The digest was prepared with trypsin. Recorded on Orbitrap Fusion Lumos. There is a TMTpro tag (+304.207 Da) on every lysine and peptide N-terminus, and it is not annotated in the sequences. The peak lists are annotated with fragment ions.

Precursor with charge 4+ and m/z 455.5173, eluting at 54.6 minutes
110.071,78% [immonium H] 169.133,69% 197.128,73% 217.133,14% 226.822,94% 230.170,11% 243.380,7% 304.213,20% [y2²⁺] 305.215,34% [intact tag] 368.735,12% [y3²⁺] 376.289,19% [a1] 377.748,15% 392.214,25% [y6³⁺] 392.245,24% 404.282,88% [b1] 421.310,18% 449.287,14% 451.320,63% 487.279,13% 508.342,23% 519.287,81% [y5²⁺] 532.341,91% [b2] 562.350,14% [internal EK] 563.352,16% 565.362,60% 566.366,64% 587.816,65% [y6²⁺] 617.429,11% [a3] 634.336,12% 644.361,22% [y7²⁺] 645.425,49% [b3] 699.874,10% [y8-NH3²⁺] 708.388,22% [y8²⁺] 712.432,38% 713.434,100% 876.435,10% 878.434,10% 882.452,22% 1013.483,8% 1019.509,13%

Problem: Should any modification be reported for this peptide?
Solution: Nope.

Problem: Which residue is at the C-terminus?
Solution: Arginine, R.

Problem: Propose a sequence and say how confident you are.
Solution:
  VQLHWDEKR, probability 99%